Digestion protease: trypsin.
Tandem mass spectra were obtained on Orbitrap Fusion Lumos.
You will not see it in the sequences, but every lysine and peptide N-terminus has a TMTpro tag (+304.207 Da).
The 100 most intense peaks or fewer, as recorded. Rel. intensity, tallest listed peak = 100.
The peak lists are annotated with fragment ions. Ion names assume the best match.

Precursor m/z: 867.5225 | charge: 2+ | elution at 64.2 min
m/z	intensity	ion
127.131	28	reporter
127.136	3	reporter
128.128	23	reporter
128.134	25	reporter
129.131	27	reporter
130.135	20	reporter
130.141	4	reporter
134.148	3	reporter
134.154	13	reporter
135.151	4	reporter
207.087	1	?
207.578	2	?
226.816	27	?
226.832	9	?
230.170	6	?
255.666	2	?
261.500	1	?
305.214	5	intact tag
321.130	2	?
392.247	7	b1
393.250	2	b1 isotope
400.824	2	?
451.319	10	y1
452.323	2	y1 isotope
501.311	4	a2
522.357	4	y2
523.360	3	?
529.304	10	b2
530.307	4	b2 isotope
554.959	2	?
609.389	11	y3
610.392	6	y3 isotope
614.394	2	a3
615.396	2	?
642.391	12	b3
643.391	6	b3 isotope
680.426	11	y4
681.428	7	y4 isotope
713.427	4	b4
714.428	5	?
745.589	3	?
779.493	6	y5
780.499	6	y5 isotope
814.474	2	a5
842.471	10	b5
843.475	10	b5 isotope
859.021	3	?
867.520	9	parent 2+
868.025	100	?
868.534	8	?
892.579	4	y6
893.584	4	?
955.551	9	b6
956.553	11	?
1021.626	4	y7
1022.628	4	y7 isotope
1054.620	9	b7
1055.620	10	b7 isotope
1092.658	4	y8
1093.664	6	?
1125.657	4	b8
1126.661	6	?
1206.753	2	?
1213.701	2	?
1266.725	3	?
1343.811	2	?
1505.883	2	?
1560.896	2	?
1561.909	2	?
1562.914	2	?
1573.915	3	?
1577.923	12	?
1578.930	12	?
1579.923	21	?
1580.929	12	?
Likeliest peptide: SHLAELVASAK
Confidence: secure
Alternative assignments: n/a
Formula: C65[13C]14H134N16[15N]4O22
Monoisotopic mass: 1733.0333 Da
Mass error: -1.6 ppm
Bonds covered: 10 of 10
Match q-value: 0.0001
Order not fixed by the main ion series: none